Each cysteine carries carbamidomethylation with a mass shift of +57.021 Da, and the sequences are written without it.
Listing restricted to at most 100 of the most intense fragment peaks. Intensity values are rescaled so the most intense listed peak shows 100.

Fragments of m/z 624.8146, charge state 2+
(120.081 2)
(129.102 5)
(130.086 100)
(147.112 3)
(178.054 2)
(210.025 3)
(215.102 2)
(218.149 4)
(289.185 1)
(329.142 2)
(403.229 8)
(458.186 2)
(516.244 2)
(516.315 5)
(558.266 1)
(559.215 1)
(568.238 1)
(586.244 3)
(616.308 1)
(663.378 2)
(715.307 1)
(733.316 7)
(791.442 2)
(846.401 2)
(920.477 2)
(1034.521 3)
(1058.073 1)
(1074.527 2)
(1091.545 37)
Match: EYQNTPLLDR
ID confidence: 0.90
Other candidates: nothing close
Elemental formula: C54H85N15O19
Calculated mass: 1247.6146 Da
Precursor error: +0.0 ppm
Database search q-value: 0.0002
Protein match: Aspartyl/Asparaginyl beta-hydroxylase (SAMN05444388_102593, A0A1M5JLH9)
Position in protein: 64-73
Organism: Flavobacterium johnsoniae
Neutral mass: 1247.615 Da
Order taken from the database: E1-P6, L8-R10
Fragment ions:
403.229,y3
516.315,y4
616.308,precursor-NH3²⁺
715.307,b6-H2O
733.316,b6
846.401,b7

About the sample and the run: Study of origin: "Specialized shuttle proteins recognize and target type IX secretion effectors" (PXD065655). Sample from Flavobacterium johnsoniae. Sample details: strain: CJ1827 (streptomycin-resistant derivative of ATCC 17061); material: cell lysate; medium: Casitone Yeast Extract (CYE); extract: anti-GFP co-immunoprecipitation after DSSO cross-linking. The peptides come from proteins digested with trypsin. Measurements were performed with Q Exactive Plus as the instrument. Peaks come from MaxQuant's processed lists, in which most multiply charged fragments are given as 1+.